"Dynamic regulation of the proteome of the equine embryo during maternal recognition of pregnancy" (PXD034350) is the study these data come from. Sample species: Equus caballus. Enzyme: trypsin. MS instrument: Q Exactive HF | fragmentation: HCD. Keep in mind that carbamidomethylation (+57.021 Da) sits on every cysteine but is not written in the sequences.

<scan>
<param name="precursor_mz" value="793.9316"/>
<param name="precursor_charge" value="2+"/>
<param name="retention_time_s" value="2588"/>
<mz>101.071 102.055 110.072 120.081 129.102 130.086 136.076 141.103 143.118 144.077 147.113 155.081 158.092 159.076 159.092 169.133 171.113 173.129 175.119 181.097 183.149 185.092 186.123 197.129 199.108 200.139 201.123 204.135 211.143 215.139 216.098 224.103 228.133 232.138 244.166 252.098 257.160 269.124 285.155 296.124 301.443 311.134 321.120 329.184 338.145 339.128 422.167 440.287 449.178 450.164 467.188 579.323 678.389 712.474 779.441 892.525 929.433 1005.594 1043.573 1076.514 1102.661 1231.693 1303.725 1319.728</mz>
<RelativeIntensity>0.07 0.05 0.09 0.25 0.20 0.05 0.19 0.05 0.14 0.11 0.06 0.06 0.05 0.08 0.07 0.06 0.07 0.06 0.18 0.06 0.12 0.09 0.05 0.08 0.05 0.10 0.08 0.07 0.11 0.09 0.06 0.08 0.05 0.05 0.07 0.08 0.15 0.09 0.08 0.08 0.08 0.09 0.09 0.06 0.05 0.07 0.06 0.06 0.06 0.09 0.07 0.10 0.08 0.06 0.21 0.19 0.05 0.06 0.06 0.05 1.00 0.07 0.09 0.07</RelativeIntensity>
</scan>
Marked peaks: imm E (102.055), imm F (120.081), a2+ (144.077), internal GP (155.081), y1-NH3+ (158.092), internal TV-CO (173.129), y1+ (175.119), internal PI-CO (183.149), internal PS (185.092), internal LT-H2O (197.129), internal TV (201.123), internal PI (211.143), internal LT (215.139), y2+ (232.138), b3-NH3+ (252.098), b3+ (269.124), b4-H2O+ (338.145), b4-NH3+ (339.128), b5-H2O+ (467.188), y5+ (579.323), y6+ (678.389), y7+ (779.441), y8+ (892.525), y9+ (1005.594), y10+ (1102.661), y11+ (1231.693)
Leading candidate: NGPSEPILTVSLFGR 0.99
Modifications: none; Calculated mass: 1585.8464 Da; Error: +1.4 ppm; Share of listed intensity explained: 53%; Bonds covered: 10 of 14; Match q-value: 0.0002; Protein: Vanin 2 (VNN1, A0A5F5Q314); Protein positions: 468-482; Precursor neutral mass: 1585.849 Da